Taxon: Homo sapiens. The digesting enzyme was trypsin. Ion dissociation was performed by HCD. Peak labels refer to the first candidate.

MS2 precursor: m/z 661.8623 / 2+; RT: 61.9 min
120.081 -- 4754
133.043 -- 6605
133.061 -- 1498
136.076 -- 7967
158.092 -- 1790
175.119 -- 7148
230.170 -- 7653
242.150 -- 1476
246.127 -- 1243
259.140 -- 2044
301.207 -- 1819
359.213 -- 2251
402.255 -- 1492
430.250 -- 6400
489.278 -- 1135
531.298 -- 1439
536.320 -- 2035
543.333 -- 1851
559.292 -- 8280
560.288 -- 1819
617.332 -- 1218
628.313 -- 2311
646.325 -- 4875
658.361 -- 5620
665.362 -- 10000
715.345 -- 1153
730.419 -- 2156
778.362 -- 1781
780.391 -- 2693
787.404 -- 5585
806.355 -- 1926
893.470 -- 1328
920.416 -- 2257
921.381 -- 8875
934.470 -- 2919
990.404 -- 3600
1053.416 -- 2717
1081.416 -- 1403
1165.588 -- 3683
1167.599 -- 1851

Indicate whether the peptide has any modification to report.
Yes. To be listed: a TMT 6/10/11-plex tag on the N-terminus and deamidation on N4.

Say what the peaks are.
175.119: y1, 536.320: y4, 665.362: y5, 780.391: y6, 893.470: y7, 301.207: b1, 430.250: b2, 543.333: b3, 658.361: b4, 787.404: b5, 934.470: b6, 158.092: y1-NH3, 259.140: y2-NH3, 402.255: a2, 120.081: imm F, 230.170: intact tag

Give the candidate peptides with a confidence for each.
(tmt)-AELN(deam)EFLTR
Assignment confidence: 0.99
Other possibilities: none found

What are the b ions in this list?
b1, b2, b3, b4, b5 and b6.

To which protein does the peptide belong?
Small ribosomal subunit protein uS3 (RPS3, P23396), residues 19 to 27.

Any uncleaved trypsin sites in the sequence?
The peptide contains none.

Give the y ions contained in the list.
y1, y4, y5, y6 and y7.